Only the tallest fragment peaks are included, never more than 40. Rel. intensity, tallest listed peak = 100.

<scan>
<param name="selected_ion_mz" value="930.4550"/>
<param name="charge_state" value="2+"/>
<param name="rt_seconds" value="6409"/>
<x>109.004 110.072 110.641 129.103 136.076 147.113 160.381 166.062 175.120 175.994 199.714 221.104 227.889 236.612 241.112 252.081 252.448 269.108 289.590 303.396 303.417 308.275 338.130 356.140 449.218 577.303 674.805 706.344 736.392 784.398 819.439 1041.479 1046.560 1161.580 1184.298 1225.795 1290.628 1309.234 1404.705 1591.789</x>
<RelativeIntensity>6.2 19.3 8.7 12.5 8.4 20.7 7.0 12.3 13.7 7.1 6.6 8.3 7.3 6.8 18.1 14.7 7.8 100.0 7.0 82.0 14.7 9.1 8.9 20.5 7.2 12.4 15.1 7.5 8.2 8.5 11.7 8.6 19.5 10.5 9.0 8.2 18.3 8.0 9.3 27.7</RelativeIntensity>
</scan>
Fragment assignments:
ion	m/z
y1	147.113
y5	577.303
y6	706.344
y9	1046.560
y10	1161.580
y11	1290.628
y14	1591.789
b2	269.108
b3	356.140
b9	1041.479
y1-H2O	129.103
b3-H2O	338.130
a2	241.112
H immonium	110.072
Potential peptides:
1) MHSTLEDVQLEGMEIK - 99%
PTMs: none; Chemical formula: C78H130N20O28S2; Theoretical neutral mass: 1858.8805 Da; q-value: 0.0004; Observed mass: 1858.895 Da; Residues whose order the peaks leave open: M1-H2, T4-L5, V8-Q9, G12-I15

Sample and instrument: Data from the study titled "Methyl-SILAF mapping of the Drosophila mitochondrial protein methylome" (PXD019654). organism=Drosophila melanogaster. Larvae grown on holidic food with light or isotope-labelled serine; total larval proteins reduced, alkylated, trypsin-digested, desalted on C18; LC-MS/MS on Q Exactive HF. The peptides result from digestion with trypsin. The experiment used HCD for fragmentation.